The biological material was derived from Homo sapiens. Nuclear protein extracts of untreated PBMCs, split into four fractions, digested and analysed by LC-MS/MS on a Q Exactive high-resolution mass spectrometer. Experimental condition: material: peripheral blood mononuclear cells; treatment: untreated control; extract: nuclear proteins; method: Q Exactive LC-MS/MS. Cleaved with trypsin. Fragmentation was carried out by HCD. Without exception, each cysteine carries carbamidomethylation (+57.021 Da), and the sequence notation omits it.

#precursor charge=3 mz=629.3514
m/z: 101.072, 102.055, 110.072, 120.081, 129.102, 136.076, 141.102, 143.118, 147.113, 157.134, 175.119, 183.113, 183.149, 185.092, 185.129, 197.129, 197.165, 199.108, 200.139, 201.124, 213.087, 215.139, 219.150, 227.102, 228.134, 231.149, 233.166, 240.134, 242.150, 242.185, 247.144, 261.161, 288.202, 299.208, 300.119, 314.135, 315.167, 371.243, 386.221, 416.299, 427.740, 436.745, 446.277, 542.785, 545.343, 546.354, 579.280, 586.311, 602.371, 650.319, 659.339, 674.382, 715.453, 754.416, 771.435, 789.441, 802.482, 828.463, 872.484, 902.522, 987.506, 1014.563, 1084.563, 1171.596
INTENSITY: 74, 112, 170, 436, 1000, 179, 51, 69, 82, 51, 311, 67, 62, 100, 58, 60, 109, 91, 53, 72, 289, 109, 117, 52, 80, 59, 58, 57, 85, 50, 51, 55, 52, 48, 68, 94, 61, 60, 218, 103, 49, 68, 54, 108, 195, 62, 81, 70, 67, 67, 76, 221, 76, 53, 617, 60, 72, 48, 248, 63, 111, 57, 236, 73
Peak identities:
771.435 → y6
120.081 → imm F
175.119 → y1
213.087 → PD internal
872.484 → y7
1084.563 → y9
674.382 → y5
386.221 → y6^2
545.343 → b5
219.150 → FV-CO internal
102.055 → imm E
987.506 → y8
542.785 → y9^2
416.299 → y3
185.092 → SP internal
314.135 → PDT internal
199.108 → TP internal
228.134 → GGL internal
715.453 → b7
1171.596 → y10
802.482 → b8
201.124 → LS internal
300.119 → SPD internal
436.745 → y7^2
183.113 → LS-H2O internal
602.371 → b6
315.167 → GGLS internal
371.243 → b3-H2O
233.166 → IF-CO internal
1014.563 → b10
261.161 → IF internal
754.416 → y6-NH3
200.139 → y3-NH3^2
227.102 → PE internal
288.202 → y2
247.144 → FV internal
242.185 → b2
427.740 → y7-H2O^2
Likeliest peptide: KIFVGGLSPDTPEEKIR
Reliability: firm
Calculated monoisotopic mass: 1885.0309 Da
Error: +0.8 ppm
Intensity explained: 63%
Protein: Heterogeneous nuclear ribonucleoprotein D0 (HNRNPD, Q14103)
Position in protein: 183-199
Precursor neutral mass: 1885.032 Da
Order taken from the database: K1-I2, F3-G5